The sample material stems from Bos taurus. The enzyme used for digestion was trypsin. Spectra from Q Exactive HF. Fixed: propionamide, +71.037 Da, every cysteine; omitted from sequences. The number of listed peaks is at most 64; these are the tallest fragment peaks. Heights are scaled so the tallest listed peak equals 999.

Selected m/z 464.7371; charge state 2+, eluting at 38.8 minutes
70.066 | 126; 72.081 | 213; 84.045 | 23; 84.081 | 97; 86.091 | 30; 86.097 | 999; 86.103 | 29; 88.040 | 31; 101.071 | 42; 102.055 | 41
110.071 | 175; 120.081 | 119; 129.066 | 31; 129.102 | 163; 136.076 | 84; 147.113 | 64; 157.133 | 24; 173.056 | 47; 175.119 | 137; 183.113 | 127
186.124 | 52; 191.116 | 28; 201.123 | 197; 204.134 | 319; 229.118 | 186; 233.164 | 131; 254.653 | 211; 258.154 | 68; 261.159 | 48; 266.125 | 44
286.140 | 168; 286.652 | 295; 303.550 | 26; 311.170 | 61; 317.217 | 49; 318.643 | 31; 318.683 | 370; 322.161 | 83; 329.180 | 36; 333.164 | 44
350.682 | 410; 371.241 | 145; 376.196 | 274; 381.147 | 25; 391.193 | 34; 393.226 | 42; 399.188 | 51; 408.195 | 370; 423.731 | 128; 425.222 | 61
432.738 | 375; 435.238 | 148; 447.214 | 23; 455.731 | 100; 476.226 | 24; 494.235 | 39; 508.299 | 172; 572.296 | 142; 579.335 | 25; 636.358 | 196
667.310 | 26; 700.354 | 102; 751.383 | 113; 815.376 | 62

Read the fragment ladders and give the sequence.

At charge 2+, a precursor m/z of 464.7371 gives a neutral mass of 927.460 Da.

y ions read from the C-terminal end; the starting point is water plus a proton (19.018):
y1 175.119: +156.101 = R
y3 435.238: +260.119 = a gap that could be L/I + M(+15.99), or P + Y
y4 572.296: +137.058 = H
y? 700.354: +128.058 = a gap that could be Q, or A + G
y? 815.376: +115.022 = D
Delta mass, final y ion to intact peptide (MH+): 113.09 = L/I

Here is the b series, read from the N-terminus and starting from a proton (1.007):
b2 229.118: +228.111 = a gap that could be D + L/I, or E + V, or M + P
b3 286.140: +57.022 = G
b5 494.235: +208.095 = a gap that could be A + H
Taking water and the last b ion from MH+ leaves 416.22 = an unassigned stretch

Across the two ladders, b 286.140 to the complement of y 572.296: 71.04 = A

These steps get as far as LDGAH<gap 260.119>R, leaving the gaps open. L is written for L/I.

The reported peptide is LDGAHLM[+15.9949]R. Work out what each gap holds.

260.119 = LM[+15.9949] (calculated 260.119)
The peptide's calculated mass is 927.460 Da.

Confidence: 0.99
Assigned peaks: y1 at 175.119, y3 at 435.238, y4 at 572.296, y4++ at 286.652, y6 at 700.354, y6++ at 350.682, y7 at 815.376, y7++ at 408.195, b2 at 229.118, b3 at 286.140, b5 at 494.235, y2-CH4SO at 258.154, y3-CH4SO at 371.241, y4-CH4SO at 508.299, y4-CH4SO++ at 254.653, y5-CH4SO at 579.335, y6-CH4SO at 636.358, y6-CH4SO++ at 318.683, y7-CH4SO at 751.383, y7-CH4SO++ at 376.196, y7-H2O++ at 399.188, b5-H2O at 476.226, a2 at 201.123, precursor-CH4SO++ at 432.738, precursor-H2O++ at 455.731, int. GA-CO at 101.071, int. GA at 129.066, int. DG at 173.056, int. GAH at 266.125, immonium L/I at 86.097, immonium D at 88.040, immonium H at 110.071